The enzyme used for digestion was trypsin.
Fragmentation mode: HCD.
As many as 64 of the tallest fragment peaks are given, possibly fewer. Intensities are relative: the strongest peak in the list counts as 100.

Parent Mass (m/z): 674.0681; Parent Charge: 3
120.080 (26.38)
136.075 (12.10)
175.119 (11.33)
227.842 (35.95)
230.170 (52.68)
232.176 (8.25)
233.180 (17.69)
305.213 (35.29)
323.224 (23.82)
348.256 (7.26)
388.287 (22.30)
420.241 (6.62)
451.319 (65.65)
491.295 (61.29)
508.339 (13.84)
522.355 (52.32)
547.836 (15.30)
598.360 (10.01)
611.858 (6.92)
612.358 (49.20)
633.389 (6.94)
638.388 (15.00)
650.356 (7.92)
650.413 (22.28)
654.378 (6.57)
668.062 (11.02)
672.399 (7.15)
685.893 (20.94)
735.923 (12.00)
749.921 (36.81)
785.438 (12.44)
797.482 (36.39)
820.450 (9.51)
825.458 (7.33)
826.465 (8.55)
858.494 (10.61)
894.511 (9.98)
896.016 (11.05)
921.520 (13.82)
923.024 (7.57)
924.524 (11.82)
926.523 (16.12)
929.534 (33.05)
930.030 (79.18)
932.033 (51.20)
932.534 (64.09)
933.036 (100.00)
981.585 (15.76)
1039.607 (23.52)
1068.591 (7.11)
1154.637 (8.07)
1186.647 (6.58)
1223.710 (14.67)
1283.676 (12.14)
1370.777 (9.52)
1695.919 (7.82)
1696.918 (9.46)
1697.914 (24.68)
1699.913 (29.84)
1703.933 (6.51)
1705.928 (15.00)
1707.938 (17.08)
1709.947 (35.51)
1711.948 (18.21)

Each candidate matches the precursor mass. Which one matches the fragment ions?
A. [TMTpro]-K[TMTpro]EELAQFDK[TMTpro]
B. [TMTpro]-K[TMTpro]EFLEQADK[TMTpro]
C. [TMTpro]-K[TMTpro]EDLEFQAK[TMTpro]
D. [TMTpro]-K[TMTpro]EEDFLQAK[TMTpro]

C.

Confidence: almost certain, 99%
Matched peaks: {"120.080": "F immonium", "305.213": "intact tag", "451.319": "y1", "491.295": "b3^2+", "522.355": "y2", "547.836": "b4^2+", "612.358": "b5^2+", "633.389": "y3-NH3", "650.413": "y3", "668.062": "precursor-H2O^3+", "685.893": "b6^2+", "749.921": "b7^2+", "785.438": "b8^2+", "797.482": "y4", "926.523": "y5", "981.585": "b3", "1039.607": "y6", "1154.637": "y7", "1223.710": "b5", "1283.676": "y8", "1370.777": "b6"}